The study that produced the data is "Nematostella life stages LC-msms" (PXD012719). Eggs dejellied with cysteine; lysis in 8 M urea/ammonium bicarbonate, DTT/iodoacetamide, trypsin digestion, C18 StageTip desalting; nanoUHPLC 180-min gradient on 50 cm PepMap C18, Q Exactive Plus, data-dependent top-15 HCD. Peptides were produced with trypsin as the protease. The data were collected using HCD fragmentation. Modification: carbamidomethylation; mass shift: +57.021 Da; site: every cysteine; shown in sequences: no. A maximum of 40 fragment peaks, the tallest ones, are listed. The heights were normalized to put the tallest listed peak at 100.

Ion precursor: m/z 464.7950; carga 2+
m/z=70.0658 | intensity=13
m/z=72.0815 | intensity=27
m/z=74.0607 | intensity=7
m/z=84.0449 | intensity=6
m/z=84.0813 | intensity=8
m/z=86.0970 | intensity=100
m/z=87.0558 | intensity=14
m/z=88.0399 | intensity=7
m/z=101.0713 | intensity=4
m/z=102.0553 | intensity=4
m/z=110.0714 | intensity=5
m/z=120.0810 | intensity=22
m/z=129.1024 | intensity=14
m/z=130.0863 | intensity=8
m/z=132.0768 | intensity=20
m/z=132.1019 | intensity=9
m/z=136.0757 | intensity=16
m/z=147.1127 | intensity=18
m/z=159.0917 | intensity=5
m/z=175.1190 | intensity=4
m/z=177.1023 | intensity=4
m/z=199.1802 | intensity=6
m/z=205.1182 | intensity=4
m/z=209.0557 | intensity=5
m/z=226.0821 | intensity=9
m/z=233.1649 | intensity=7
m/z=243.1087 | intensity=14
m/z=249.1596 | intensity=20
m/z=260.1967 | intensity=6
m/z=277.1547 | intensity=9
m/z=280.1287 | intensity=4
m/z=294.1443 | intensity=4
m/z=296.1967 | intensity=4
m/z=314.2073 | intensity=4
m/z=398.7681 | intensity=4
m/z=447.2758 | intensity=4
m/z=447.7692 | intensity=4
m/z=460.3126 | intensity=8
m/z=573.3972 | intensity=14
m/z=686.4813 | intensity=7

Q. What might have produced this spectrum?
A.
* NQILSLIK, very high

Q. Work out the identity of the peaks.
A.
Imm-L/I	86.0970
y1	147.1127
y5	573.3972
a1	87.0558
y1-18	129.1024
b2	243.1087
b2-17	226.0821
y1-17	130.0863
y4	460.3126
Imm-K-17	84.0813
y6	686.4813
Imm-Q-17	84.0449
y2	260.1967
int ILS	314.2073
y7-18(2+)	398.7681
int ILS-18	296.1967
Imm-Q	101.0713

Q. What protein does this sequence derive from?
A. Prosaposin (NEMVEDRAFT_v1g248018, A7SXX5), residues 46 to 53.

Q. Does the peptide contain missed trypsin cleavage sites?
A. No missed cleavages.

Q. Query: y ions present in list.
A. y1, y2, y4, y5 and y6.